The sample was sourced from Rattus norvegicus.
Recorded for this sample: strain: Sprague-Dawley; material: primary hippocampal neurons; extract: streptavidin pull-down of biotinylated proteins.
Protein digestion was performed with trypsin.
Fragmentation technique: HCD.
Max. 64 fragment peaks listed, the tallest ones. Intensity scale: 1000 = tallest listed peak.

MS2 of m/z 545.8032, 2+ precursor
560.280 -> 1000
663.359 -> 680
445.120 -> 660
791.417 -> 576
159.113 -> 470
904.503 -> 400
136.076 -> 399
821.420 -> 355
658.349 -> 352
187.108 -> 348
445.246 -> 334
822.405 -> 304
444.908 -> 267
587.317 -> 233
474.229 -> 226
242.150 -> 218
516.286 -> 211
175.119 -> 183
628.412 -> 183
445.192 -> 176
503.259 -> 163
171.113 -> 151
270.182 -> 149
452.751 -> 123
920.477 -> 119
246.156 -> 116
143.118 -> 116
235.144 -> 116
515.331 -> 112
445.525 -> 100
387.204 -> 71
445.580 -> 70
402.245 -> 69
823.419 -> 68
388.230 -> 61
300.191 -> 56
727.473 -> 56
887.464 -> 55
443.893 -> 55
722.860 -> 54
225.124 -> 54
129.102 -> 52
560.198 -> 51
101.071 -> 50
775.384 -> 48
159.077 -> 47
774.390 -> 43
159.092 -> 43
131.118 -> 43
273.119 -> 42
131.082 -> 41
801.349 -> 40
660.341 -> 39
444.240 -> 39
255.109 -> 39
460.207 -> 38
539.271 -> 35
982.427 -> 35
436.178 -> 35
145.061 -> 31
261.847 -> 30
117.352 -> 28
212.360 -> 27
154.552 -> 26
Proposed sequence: SVLQFQNVR
Reliability: 99%
Calculated monoisotopic mass: 1089.5931 Da; Precursor error: -1.1 ppm; Intensity explained: 31%; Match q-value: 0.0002
Fragment matches:
- 663.36: y5
- 791.42: y6
- 159.11: a2
- 904.50: y7
- 187.11: b2
- 516.29: y4
- 175.12: y1
- 452.75: y7^2
- 388.23: y3
- 300.19: b3
- 101.07: imm. Q
- 774.39: y6-NH3
- 444.24: y7-NH3^2